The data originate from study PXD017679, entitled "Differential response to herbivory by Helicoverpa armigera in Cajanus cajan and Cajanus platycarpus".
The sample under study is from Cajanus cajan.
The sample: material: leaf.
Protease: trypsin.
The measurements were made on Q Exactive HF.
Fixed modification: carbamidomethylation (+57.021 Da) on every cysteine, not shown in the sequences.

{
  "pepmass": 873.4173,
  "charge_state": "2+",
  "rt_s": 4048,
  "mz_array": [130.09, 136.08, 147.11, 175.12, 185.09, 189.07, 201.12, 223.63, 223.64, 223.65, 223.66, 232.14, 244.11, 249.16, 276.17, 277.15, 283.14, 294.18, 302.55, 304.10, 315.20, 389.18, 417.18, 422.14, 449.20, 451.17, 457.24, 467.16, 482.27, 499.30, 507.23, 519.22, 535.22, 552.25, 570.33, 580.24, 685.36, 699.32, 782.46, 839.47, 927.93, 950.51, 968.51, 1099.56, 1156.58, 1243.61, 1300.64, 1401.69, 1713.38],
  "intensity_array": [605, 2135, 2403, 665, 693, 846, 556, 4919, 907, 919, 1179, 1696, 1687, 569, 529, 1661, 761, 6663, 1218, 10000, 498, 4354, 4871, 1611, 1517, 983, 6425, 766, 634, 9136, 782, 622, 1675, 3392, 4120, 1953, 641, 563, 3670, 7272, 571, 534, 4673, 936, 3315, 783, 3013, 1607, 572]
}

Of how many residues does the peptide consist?
It has 18 residues.

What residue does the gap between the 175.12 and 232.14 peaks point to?
A difference of 57.02 is observed; it matches glycine (G), residue mass 57.02.

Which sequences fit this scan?
GWTTGSGMEGPSVPAVGR [confident]

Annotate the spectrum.
  175.12 y1 +R
  232.14 y2 +G
  499.30 y5 +PAV
  782.46 y8 +PSV
  839.47 y9 +G
  968.51 y10 +E
  1099.56 y11 +M
  1156.58 y12 +G
  1243.61 y13 +S
  1300.64 y14 +G
  1401.69 y15 +T
  244.11 b2 +GW
  482.27 y5-17
  950.51 y10-18
  389.18 WTT internal